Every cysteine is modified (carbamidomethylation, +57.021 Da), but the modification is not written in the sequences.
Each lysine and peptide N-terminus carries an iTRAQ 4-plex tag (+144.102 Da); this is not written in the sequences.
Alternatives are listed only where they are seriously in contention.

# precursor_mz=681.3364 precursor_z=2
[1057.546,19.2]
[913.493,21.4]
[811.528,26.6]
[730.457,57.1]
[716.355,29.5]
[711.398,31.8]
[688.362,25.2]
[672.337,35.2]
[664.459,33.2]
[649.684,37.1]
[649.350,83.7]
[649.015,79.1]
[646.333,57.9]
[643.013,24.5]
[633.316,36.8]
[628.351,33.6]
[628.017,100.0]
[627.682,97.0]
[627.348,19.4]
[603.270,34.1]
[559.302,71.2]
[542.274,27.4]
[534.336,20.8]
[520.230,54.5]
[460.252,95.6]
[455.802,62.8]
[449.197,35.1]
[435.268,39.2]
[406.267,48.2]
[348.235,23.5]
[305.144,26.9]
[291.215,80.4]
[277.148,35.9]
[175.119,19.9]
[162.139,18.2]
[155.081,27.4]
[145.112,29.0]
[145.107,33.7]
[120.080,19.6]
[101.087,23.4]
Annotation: 559.302 = y5 | 646.333 = y6 | 277.148 = a1 | 672.337 = prec-H2O(2+) | 449.197 = b3 | 603.270 = b5 | 716.355 = b6 | 542.274 = y5-NH3 | 305.144 = b1 | 688.362 = a6 | 913.493 = y9 | 175.119 = y1 | 1057.546 = y11
Putative peptide: CSGPGLSPGMVR
Reliability: 0.99
Chemical formula: C53[13C]3H96N17[15N]O17S2
Matched intensity: 26%
Species: Homo sapiens
Precursor neutral mass: 1360.658 Da
Stretches of unproven order: S2-G3, P4-G5, P8-V11

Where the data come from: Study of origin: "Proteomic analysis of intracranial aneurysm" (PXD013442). Sample organism: Homo sapiens. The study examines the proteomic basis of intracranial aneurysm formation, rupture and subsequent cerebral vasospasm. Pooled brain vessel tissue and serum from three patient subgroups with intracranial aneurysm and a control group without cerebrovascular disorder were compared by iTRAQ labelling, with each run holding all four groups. Sample conditions: material: brain vessel tissue; groups in itraq mix: control and three intracranial aneurysm subgroups (pooled). Digestion was done with trypsin. Spectra were recorded on LTQ Orbitrap using HCD fragmentation.